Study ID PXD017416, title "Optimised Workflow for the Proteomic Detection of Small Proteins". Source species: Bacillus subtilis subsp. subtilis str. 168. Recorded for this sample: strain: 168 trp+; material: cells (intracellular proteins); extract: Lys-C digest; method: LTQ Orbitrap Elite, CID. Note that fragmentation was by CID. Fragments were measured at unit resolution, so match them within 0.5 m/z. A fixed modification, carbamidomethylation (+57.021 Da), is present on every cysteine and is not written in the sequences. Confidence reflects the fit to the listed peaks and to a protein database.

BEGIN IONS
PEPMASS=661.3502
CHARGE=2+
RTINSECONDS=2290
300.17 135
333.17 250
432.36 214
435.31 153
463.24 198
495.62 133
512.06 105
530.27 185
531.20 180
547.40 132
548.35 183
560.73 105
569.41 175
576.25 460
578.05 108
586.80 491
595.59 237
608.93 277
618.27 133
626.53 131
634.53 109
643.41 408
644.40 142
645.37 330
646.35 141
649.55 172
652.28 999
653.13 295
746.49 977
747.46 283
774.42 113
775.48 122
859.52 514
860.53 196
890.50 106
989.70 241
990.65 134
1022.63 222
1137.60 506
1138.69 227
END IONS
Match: IADYLTNVVGEK [very high]
Modified residues: none
Monoisotopic mass: 1320.6925 Da
Precursor error: -5.1 ppm
Matched intensity: 67%
Bond coverage: 7 of 11
Stretches of unproven order: I1-A2, N7-V8, G10-K12
Ions assigned:
652.28 → precursor-H2O^2
746.49 → y7
859.52 → y8
1137.60 → y10
576.25 → b5
645.37 → y6
747.46 → y7 iso1
333.17 → y3
989.70 → b9
1138.69 → y10 iso1
1022.63 → y9
432.36 → y4
463.24 → b4
860.53 → y8 iso1
548.35 → a5
569.41 → y10^2
435.31 → a4
646.35 → y6 iso1
300.17 → b3
990.65 → b9 iso1
774.42 → b7-NH3
890.50 → b8
512.06 → y9^2